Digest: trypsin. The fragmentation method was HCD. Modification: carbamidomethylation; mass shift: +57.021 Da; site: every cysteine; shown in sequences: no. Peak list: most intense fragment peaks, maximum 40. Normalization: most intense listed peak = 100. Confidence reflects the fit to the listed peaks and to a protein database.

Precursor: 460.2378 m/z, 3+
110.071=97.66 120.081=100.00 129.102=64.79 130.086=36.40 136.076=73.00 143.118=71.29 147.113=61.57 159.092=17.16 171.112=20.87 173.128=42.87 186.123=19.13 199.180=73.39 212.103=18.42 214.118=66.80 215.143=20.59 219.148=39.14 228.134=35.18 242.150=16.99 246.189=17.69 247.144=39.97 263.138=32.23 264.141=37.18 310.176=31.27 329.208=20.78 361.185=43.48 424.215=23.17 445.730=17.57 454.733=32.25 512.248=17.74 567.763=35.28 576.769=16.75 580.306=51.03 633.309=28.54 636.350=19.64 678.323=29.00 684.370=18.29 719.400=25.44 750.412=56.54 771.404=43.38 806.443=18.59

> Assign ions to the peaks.
y1 (147.113) | y2 (310.176) | y3 (424.215) | y5 (684.370) | y6 (771.404) | y7++ (454.733) | y8++ (512.248) | y9++ (576.769) | y10++ (633.309) | y1-H2O (129.102) | y1-NH3 (130.086) | y7-H2O++ (445.730) | y9-H2O++ (567.763) | a2 (199.180) | IN internal (228.134) | Imm-H (110.071) | Imm-F (120.081) | Imm-Y (136.076)

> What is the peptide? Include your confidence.
LLEDHSFINYK (0.99)

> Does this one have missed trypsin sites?
There are none.

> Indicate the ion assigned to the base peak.
You are looking at Imm-F at m/z 120.081, which corresponds to the immonium ion of phenylalanine.